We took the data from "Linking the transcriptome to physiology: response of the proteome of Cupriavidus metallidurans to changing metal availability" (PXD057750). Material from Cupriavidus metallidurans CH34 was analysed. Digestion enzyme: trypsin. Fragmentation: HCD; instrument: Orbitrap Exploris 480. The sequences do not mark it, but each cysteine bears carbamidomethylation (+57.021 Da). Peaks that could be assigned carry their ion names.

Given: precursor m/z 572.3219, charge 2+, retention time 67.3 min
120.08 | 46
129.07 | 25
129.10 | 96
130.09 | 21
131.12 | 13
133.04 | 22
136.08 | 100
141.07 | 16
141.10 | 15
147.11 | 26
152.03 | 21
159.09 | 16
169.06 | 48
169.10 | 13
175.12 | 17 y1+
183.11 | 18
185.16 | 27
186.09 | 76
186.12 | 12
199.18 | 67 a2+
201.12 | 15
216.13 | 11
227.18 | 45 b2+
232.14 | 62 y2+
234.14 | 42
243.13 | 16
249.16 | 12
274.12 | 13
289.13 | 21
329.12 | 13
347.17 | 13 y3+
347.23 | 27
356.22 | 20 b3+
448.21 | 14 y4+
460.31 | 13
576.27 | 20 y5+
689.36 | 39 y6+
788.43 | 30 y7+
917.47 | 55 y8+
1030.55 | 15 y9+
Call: ILEVLQTN[+0.9840]GR 99%
Formula: C49H86N14O17
Monoisotopic mass: 1142.6295 Da
Precursor mass error: -0.3 ppm
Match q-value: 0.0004
Taxon: Cupriavidus metallidurans
Measured neutral mass: 1142.629 Da
Order not fixed by the main ion series: none